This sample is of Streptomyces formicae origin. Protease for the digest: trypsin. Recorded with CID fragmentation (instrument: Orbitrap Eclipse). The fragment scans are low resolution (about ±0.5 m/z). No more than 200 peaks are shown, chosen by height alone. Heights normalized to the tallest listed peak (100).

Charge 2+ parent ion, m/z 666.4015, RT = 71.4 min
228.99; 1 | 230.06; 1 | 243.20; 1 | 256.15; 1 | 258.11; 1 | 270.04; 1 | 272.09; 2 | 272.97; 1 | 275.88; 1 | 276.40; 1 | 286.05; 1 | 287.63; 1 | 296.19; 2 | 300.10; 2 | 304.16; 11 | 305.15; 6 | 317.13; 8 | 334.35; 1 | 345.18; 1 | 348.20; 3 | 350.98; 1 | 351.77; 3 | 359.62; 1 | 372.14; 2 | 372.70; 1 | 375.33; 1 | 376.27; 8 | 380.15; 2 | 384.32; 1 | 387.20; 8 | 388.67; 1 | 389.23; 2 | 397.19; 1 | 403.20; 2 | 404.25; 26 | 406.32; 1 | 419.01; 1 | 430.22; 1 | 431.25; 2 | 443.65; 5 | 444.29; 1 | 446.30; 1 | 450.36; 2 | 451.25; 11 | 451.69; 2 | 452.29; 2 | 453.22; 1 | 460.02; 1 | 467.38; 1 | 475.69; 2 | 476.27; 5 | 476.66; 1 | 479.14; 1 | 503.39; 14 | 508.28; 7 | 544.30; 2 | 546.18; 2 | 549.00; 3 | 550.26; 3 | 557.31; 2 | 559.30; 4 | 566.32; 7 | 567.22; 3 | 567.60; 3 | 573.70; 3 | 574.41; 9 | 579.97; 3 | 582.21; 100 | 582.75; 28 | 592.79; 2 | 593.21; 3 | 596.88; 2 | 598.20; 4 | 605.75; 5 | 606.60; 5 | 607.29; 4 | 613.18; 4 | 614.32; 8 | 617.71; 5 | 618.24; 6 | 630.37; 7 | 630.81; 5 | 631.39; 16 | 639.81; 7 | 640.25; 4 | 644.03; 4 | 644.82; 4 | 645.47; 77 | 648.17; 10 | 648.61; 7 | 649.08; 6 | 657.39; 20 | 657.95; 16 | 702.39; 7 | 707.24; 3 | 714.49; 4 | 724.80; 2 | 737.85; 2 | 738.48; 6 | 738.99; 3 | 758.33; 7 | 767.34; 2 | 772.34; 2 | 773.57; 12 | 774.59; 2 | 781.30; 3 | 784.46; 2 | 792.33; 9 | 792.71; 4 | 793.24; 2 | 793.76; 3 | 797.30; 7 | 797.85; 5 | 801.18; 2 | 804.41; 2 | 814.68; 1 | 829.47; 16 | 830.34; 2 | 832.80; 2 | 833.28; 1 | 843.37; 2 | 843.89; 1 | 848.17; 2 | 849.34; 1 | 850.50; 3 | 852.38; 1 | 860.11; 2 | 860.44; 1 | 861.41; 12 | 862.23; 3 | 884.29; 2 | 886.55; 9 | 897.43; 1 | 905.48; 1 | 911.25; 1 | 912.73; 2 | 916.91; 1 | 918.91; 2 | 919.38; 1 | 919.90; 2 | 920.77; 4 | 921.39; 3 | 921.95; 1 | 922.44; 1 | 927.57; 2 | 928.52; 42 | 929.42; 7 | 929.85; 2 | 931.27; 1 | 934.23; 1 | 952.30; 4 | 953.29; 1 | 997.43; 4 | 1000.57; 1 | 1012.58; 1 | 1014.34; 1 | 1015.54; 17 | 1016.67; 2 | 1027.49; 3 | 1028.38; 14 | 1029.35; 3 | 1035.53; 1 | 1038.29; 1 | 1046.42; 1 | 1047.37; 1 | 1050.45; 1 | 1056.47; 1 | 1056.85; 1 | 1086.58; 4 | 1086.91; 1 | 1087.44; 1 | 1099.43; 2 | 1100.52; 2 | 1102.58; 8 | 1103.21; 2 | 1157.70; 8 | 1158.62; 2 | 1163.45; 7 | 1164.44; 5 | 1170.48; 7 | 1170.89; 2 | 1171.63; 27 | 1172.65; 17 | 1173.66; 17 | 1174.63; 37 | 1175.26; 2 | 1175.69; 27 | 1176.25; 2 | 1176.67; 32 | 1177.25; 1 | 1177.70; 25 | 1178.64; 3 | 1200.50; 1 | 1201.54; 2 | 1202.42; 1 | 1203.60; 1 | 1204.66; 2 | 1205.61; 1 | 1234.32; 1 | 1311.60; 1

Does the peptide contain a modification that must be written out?
Yes - a TMTpro tag on the N-terminus.

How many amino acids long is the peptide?
Length: 10 residues.

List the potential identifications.
(tmtpro)-VVAQALEAAR (99%)

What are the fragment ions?
ion	m/z
y3	317.13
a1	376.27
b1	404.25
b2	503.39
y5	559.30
b3	574.41
y6	630.37
parent-H2O++	657.39
b4	702.39
y7	758.33
b5	773.57
b5 M+1	774.59
y8	829.47
y8 M+1	830.34
b6	886.55
y9	928.52
y9 M+1	929.42
b7	1015.54
b7 M+1	1016.67
b8	1086.58
b9	1157.70
b9 M+1	1158.62

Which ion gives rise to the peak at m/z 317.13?
m/z 317.13 is identified as y3, representing the last 3 residues (AAR), charge 1+.

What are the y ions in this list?
y3, y5, y6, y7, y8 and y9.

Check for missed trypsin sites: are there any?
No missed cleavages.

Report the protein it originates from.
Threonine synthase (J4032_34440, A0ABY3WX61), residues 145 to 154 (not unique: other genes encoding it, 1).